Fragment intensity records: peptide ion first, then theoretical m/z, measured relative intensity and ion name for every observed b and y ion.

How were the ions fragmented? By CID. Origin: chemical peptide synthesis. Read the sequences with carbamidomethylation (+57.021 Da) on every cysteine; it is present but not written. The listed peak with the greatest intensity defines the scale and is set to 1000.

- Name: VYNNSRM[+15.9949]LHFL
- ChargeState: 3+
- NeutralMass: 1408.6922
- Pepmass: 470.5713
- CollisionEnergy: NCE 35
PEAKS
263.139 [62] b2
265.160 [1] y4++
279.170 [13] y2
338.678 [3] y5++
367.683 [7] b6++
377.182 [9] b3
416.229 [11] y3
441.200 [2] b7++
460.245 [21] y7++
491.225 [2] b4
497.742 [1] b8++
517.266 [45] y8++
529.313 [6] y4
566.272 [55] b9++
574.287 [1000] y9++
578.257 [1] b5
639.806 [21] b10++
655.819 [346] y10++
676.349 [6] y5
734.358 [1] b6
832.450 [1] y6
881.393 [1] b7
919.482 [1] y7
994.477 [1] b8
1033.525 [1] y8

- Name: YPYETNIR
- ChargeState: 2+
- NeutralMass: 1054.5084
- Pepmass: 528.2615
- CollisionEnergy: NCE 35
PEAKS
175.119 [17] y1
252.150 [1] y4++
261.123 [115] b2
288.203 [21] y2
398.203 [113] y6++
402.246 [30] y3
424.187 [35] b3
446.730 [1000] y7++
503.294 [173] y4
553.229 [54] b4
632.336 [174] y5
654.277 [8] b5
768.320 [12] b6
795.400 [535] y6
881.404 [18] b7
892.452 [81] y7

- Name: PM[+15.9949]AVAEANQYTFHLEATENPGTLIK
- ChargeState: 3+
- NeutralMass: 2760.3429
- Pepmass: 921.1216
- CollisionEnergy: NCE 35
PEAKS
260.197 [1] y2
266.179 [1] y5++
316.133 [49] b3
373.281 [11] y3
415.201 [91] b4
436.248 [5] y8++
474.329 [13] y4
486.238 [34] b5
522.290 [3] y10++
531.350 [9] y5
586.812 [4] y11++
615.281 [53] b6
628.403 [124] y6
643.354 [10] y12++
686.318 [42] b7
711.883 [75] y13++
738.832 [174] b13++
742.446 [103] y7
785.417 [42] y14++
795.375 [119] b14++
800.361 [48] b8
835.941 [89] y15++
859.896 [145] b15++
871.488 [88] y8
895.414 [104] b16++
928.419 [23] b9
972.536 [148] y9
981.502 [53] y17++
1010.459 [78] b18++
1038.523 [196] y18++
1043.573 [165] y10
1067.481 [109] b19++
1074.042 [334] y19++
1091.483 [21] b10
1116.007 [21] b20++
1138.563 [363] y20++
1172.616 [210] y11
1174.082 [1000] y21++
1192.530 [22] b11
1223.616 [304] y22++
1251.584 [48] b23++
1259.135 [730] y23++
1285.700 [137] y12
1308.126 [23] b24++
1332.652 [52] y24++
1339.599 [26] b12
1422.759 [64] y13
1476.658 [14] b13
1569.827 [23] y14
1589.742 [4] b14
1670.875 [14] y15
1718.784 [2] b15
1789.821 [2] b16
1833.938 [7] y16
1890.869 [10] b17

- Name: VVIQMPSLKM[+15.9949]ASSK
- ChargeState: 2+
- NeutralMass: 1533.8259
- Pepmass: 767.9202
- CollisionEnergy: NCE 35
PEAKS
234.145 [7] y2
312.228 [33] b3
321.177 [17] y3
390.718 [4] y7++
392.214 [20] y4
434.234 [6] y8++
440.287 [77] b4
482.760 [36] y9++
498.799 [6] b9++
539.249 [64] y5
548.280 [61] y10++
571.327 [191] b5
572.317 [61] b10++
612.310 [69] y11++
651.351 [22] b12++
667.344 [59] y6
668.380 [17] b6
668.852 [522] y12++
718.386 [130] y13++
755.412 [27] b7
780.428 [10] y7
867.460 [36] y8
868.496 [38] b8
964.513 [1000] y9
996.591 [11] b9
1095.554 [248] y10
1143.626 [21] b10
1214.664 [20] b11
1223.612 [89] y11
1301.696 [22] b12
1336.696 [36] y12
1388.728 [15] b13